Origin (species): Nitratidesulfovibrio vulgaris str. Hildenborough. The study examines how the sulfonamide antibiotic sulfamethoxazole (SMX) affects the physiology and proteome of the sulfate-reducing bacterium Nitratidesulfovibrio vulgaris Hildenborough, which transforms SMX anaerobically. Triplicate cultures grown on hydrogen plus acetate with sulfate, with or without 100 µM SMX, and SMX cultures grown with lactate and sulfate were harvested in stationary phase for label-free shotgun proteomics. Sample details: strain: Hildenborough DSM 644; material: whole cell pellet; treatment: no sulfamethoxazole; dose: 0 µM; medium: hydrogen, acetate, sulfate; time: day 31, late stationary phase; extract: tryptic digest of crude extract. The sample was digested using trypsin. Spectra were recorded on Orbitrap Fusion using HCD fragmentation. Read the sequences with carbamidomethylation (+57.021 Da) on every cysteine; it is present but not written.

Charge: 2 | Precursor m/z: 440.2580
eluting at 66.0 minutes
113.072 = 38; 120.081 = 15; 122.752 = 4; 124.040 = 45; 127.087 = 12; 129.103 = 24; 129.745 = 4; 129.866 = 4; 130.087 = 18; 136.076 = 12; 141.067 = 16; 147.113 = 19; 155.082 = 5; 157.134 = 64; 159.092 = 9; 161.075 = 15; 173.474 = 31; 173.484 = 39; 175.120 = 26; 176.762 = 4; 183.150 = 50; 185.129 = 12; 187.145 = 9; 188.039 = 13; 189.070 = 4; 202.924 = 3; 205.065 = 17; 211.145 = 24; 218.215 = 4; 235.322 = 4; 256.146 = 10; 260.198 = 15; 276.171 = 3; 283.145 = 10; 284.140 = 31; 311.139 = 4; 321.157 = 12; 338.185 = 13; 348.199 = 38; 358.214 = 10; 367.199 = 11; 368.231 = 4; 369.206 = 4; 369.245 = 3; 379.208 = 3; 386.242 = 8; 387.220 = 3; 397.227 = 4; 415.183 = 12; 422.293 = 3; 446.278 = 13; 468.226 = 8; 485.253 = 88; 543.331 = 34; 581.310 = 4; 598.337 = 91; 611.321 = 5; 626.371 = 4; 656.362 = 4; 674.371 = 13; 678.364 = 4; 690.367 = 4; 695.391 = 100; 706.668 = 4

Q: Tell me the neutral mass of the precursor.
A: The expression (m/z − 1.00728) × 2 evaluates to 878.501 Da.

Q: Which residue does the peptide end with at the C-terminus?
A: R (arginine).

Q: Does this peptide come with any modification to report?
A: None.

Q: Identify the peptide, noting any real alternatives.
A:
- ALPLFYR (almost certain, 99%)

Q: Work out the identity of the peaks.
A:
120.08  immonium F
136.08  immonium Y
157.13  a2
175.12  y1
183.15  LP-CO internal
185.13  b2
211.15  LP internal
283.15  FY-CO internal
311.14  FY internal
321.16  y2-NH3
338.19  y2
348.20  y5++
358.21  PLF internal
468.23  y3-NH3
485.25  y3
581.31  y4-NH3
598.34  y4
678.36  y5-NH3
695.39  y5

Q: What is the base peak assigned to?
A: m/z: 695.391 | Ion: y5 | Description: the last 5 residues (PLFYR), charge 1+